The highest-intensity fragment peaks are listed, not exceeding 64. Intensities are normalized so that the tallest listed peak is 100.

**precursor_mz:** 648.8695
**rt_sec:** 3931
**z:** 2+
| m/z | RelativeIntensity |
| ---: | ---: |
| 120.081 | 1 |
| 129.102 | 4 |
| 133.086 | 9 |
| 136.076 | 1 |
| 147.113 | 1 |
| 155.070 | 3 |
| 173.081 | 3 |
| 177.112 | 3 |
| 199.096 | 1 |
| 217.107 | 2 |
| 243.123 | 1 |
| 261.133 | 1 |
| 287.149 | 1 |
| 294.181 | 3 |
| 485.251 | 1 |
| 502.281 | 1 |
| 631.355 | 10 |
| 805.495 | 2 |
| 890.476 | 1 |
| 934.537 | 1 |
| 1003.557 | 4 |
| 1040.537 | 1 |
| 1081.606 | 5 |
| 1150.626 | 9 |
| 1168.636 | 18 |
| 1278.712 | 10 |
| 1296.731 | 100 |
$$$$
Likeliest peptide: KSFEERLIFK
Match confidence: 99%
Modified residues: none; Elemental formula: C61H97N15O16; Explained intensity: 76%; Backbone bonds with an ion: 7 of 9; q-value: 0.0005; From protein: Anoctamin-1 (ANO1, Q5XXA6); Residues: 600-609; Neutral mass: 1295.724 Da
Ions assigned:
120.081: immonium F
129.102: y1-H2O
147.113: y1
294.181: y2
502.281: b8++
805.495: y6
890.476: b7
934.537: y7
1003.557: b8
1081.606: y8
1150.626: b9
1168.636: y9
1296.731: prec

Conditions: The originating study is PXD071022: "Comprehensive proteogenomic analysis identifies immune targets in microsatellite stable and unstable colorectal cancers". The analysed material came from Homo sapiens. Data were acquired on peptides that had not been treated with a protease. Instrument for these spectra: Orbitrap Ascend.